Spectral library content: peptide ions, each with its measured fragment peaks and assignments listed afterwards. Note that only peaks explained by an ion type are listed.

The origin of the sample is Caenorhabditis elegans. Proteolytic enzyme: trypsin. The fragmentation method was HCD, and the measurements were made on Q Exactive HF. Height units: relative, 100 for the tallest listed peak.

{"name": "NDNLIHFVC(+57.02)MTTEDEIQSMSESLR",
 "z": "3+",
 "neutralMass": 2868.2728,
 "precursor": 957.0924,
 "data": [[230.077, 8, "b2"], [344.123, 7, "b3"], [375.235, 27, "y3"], [447.172, 10, "int TTED"], [457.206, 10, "b4"], [504.279, 14, "y4"], [591.311, 45, "y5"], [707.342, 11, "b6"], [722.350, 38, "y6"], [809.385, 93, "y7"], [854.408, 13, "b7"], [920.416, 12, "y8-NH3"], [937.435, 100, "y8"], [953.480, 44, "b8"], [1050.523, 28, "y9"], [1113.516, 29, "b9"], [1244.535, 11, "b10"], [1294.590, 29, "y11"]]}
Confidence: 90%

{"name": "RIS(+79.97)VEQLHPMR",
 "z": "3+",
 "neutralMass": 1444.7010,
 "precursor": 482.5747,
 "data": [[101.071, 9, "Q immonium"], [102.055, 11, "E immonium"], [110.071, 100, "H immonium"], [112.087, 6, "R-NH3 immonium"], [175.119, 33, "y1"], [270.193, 8, "b2"], [270.639, 23, "y4++"], [403.212, 80, "y3"], [438.282, 11, "b4-H3PO4"], [449.916, 45, "p-H3PO4+++"], [540.269, 25, "y4"], [567.321, 20, "b5-H3PO4"], [695.386, 25, "b6-H3PO4"], [808.462, 9, "b7-H3PO4"]]}
Confidence: 99%

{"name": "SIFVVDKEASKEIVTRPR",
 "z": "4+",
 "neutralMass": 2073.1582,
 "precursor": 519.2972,
 "data": [[173.129, 100, "a2"], [175.119, 5, "y1"], [201.123, 20, "b2"], [348.193, 6, "b3"], [371.240, 6, "y6++"], [469.268, 6, "y16++++"], [471.944, 12, "y12+++"], [510.285, 9, "y13+++"], [543.311, 41, "y14+++"], [576.332, 20, "y15+++"], [578.846, 17, "y10++"], [625.355, 42, "y16+++"], [643.366, 23, "y11++"], [707.409, 18, "y12++"], [764.926, 32, "y13++"], [814.460, 29, "y14++"]]}
Confidence: 99%